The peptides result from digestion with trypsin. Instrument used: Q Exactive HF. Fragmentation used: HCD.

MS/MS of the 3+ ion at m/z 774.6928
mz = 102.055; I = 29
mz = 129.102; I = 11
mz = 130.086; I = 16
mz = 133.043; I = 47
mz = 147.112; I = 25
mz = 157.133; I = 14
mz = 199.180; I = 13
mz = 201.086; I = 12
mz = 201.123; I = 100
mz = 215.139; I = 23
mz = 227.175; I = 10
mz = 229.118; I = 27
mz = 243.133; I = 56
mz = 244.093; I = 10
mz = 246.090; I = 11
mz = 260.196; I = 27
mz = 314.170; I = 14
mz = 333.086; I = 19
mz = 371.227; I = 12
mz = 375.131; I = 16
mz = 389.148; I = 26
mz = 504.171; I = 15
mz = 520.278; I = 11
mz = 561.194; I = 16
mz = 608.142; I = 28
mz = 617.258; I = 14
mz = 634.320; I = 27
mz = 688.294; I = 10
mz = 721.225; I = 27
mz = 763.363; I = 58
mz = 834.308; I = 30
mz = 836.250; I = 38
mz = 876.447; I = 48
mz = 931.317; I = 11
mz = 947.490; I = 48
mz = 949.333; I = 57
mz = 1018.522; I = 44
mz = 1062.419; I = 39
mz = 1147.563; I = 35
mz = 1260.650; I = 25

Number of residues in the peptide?
20 amino acid residues.

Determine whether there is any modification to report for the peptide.
Yes. Modification(s): carbamidomethylation on C3 and carbamidomethylation on C6.

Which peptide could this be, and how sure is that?
DIC[Carbamidomethyl]GDC[Carbamidomethyl]DLIIEAAIENMEIK (99%)

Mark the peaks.
| m/z | ion |
|---|---|
| 201.123 | a2 |
| 763.363 | y6 |
| 949.333 | b8 |
| 243.133 | int. IE |
| 876.447 | y7 |
| 947.490 | y8 |
| 133.043 | imm C(cam) |
| 1018.522 | y9 |
| 1062.419 | b9 |
| 836.250 | b7 |
| 1147.563 | y10 |
| 102.055 | imm E |
| 229.118 | b2 |
| 260.196 | y2 |
| 721.225 | b6 |
| 634.320 | y5 |
| 389.148 | b3 |
| 1260.650 | y11 |
| 147.112 | y1 |
| 215.139 | int. IE-CO |
| 333.086 | int. C[Carbamidomethyl]GD |
| 375.131 | int. ENM |
| 561.194 | b5 |
| 130.086 | y1-NH3 |
| 504.171 | int. DC[Carbamidomethyl]DL |
| 314.170 | int. IEA |
| 199.180 | int. LI-CO |
| 371.227 | y3-H2O |
| 201.086 | int. EA |
| 931.317 | b8-H2O |
| 246.090 | int. NM |
| 129.102 | y1-H2O |
| 520.278 | y4 |
| 244.093 | int. EN |
| 227.175 | int. LI |